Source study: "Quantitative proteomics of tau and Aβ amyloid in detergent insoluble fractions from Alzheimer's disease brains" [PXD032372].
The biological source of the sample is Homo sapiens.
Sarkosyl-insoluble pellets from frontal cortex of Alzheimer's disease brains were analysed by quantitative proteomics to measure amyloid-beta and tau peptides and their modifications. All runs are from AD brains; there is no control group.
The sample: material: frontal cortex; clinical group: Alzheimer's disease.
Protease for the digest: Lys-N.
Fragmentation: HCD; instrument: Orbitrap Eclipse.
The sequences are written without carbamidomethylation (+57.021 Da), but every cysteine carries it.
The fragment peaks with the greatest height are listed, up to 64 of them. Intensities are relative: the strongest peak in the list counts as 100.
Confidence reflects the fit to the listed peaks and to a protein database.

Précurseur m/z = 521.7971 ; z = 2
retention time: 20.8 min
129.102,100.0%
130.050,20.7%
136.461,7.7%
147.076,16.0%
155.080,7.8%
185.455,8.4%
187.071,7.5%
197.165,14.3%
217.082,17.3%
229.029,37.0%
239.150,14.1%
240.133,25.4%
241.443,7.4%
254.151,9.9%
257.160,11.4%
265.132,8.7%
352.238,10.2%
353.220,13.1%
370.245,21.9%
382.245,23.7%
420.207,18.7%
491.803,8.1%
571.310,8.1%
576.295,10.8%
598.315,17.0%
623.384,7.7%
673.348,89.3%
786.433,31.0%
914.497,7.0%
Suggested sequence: KQLPGVKSEG
ID confidence: 99%
Chemical formula: C45H79N13O15 | Calculated mass: 1041.5819 Da | Share of listed intensity explained: 58% | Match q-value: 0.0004 | Source protein: Poly [ADP-ribose] polymerase 1 (PARP1, P09874) | Protein positions: 197-206 | Species: Homo sapiens | Precursor neutral mass: 1041.580 Da
Annotated peaks: 155.080 internal PG, 187.071 y2-18, 217.082 internal SE, 239.150 b2-18, 240.133 b2-17, 254.151 b5-17(2+), 257.160 b2, 353.220 b3-17, 370.245 b3, 382.245 internal PGVK, 420.207 y4, 576.295 y6, 598.315 internal PGVKSE, 623.384 b6, 673.348 y7, 786.433 y8, 914.497 y9